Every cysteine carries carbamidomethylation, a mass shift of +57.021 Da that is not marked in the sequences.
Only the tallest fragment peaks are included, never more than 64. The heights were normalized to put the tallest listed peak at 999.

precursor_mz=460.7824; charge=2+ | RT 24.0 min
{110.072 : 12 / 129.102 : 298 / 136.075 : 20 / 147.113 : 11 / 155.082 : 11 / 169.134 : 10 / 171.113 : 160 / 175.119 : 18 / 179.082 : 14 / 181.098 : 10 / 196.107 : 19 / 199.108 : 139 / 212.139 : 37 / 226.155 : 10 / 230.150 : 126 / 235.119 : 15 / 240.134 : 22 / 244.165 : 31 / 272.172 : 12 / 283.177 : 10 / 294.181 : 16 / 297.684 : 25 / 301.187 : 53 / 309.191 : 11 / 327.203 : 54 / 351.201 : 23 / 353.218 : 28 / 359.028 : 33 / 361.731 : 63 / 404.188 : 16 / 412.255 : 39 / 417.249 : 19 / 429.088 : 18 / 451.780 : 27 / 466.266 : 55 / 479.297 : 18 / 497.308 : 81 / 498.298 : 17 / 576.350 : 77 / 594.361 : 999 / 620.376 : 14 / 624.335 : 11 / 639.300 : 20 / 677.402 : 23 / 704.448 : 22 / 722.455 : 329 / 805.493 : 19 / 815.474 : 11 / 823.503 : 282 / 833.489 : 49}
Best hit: PTKPPVGPK (prob. 99%)
Error: +1.2 ppm
Share of listed intensity explained: 85%
Cleavages seen: 7 of 8
Protein match: ELL-associated factor 1 (EAF1, Q96JC9)
Location: 148-156
Ion assignments: y1 at 147.113, y2 at 244.165, y3 at 301.187, y5 at 497.308, y6 at 594.361, y6++ at 297.684, y7 at 722.455, y7++ at 361.731, y8 at 823.503, y8++ at 412.255, b2 at 199.108, b3 at 327.203, b6 at 620.376, b7 at 677.402, y1-H2O at 129.102, y2-H2O at 226.155, y3-H2O at 283.177, y7-NH3++ at 353.218, y8-H2O at 805.493, b2-H2O at 181.098, b3-H2O at 309.191, a2 at 171.113, prec-H2O++ at 451.780, int GP at 155.082, int TK-H2O at 212.139, int TK at 230.150, int PPV at 294.181, int PPVG at 351.201

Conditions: The sample material stems from Homo sapiens. For these spectra the fragmentation method was HCD.